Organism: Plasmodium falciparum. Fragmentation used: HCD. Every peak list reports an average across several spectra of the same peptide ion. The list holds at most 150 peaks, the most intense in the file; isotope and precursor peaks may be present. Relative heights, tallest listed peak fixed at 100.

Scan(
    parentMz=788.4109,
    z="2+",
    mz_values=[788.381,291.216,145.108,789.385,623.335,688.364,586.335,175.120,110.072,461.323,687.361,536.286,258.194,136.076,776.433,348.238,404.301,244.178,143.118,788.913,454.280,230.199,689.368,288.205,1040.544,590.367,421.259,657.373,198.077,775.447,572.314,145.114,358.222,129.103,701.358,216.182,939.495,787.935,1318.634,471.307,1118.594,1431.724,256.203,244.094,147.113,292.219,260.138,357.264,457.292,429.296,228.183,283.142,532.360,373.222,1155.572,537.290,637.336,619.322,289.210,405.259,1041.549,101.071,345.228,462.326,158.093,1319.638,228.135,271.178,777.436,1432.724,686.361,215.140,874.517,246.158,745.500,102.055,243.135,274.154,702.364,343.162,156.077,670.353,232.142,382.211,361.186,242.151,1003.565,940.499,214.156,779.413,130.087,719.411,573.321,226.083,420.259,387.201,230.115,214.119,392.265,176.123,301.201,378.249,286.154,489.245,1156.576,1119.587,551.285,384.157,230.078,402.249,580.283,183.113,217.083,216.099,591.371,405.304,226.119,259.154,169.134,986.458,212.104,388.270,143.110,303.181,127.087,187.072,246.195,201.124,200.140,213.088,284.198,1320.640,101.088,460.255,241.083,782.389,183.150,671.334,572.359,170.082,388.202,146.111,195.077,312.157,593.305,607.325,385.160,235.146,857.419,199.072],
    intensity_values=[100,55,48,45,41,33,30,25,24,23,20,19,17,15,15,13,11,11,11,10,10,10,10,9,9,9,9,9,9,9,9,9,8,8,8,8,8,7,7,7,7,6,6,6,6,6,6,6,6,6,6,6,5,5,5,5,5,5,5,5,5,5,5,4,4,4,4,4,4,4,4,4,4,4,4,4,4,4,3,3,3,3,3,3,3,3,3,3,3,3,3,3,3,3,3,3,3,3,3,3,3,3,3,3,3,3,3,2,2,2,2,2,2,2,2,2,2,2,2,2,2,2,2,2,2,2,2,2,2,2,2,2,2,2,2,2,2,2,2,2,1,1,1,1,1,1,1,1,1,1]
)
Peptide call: (itraq4)-IYDTYGEEGLK(itraq4)
How sure: 99%
PTMs: an iTRAQ 4-plex tag on the N-terminus and an iTRAQ 4-plex tag on K11 | Chemical formula: C66[13C]6H110N14[15N]2O23 | Calculated mass: 1574.8072 Da | Explained intensity: 30%
Fragment assignments: 291.216 [y1], 404.301 [y2], 461.323 [y3], 590.367 [y4], 719.411 [y5], 776.433 [y6], 939.495 [y7], 1040.544 [y8], 1155.572 [y9], 1318.634 [y10], 258.194 [b1], 421.259 [b2], 536.286 [b3], 637.336 [b4], 857.419 [b6], 986.458 [b7], 572.359 [y4-H2O], 619.322 [b4-H2O], 782.389 [b5-H2O], 230.199 [a1], 779.413 [prec-H2O++], 102.055 [imm. E], 136.076 [imm. Y], 145.108 [tag ion], 146.111 [tag ion 13C], 292.219 [y1 13C], 405.304 [y2 13C], 462.326 [y3 13C], 537.290 [b3 13C], 591.371 [y4 13C], 777.436 [y6 13C], 940.499 [y7 13C], 1041.549 [y8 13C], 1156.576 [y9 13C], 1319.638 [y10 13C], 1320.640 [y10 13C2]